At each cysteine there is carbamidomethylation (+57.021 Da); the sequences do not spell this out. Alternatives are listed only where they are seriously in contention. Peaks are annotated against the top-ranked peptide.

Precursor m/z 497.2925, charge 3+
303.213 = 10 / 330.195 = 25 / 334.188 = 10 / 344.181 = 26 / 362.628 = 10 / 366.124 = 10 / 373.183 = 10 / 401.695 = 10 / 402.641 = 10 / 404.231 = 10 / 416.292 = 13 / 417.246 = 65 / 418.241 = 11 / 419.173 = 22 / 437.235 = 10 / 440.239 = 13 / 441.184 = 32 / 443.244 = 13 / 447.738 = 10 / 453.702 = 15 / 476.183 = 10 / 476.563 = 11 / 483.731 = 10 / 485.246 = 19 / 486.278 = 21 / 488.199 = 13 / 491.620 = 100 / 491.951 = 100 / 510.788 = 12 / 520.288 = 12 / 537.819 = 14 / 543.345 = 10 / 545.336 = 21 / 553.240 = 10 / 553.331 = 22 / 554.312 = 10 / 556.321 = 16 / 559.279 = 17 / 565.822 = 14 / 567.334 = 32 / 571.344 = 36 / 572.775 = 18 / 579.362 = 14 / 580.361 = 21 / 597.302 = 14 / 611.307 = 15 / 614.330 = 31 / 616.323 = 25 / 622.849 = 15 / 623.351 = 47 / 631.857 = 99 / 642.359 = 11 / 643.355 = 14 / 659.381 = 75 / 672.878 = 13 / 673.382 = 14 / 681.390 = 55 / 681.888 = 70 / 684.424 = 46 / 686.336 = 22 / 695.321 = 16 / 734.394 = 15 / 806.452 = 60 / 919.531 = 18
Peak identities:
  417.246 y3
  545.336 y4
  659.381 y5
  330.195 y5 2+
  806.452 y6
  919.531 y7
  510.788 y8 2+
  567.334 y9 2+
  631.857 y10 2+
  681.390 y11 2+
  571.344 b5
  684.424 b6
  642.359 y5-NH3
  622.849 y10-H2O 2+
  623.351 y10-NH3 2+
  672.878 y11-NH3 2+
  553.331 b5-H2O
  554.312 b5-NH3
  543.345 a5
  491.620 precursor-NH3 3+
  344.181 ELT internal
  491.951 precursor-NH3 3+ 13C
  673.382 y11-NH3 2+ 13C
  681.888 y11 2+ 13C
Sequences that fit: {"KVELTLFNKIER": "confident, 99%"}
Molecular formula: C68H116N18O19; Matched intensity: 63%; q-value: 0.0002; Precursor neutral mass: 1488.856 Da; Order not shown by the fragments: I10-R12

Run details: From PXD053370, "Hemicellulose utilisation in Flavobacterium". In terms of species, the sample is from Flavobacterium sp. F52. Experimental condition: material: whole cells; medium: minimal A medium with glucose. Protease used: trypsin. Which instrument? Orbitrap Fusion.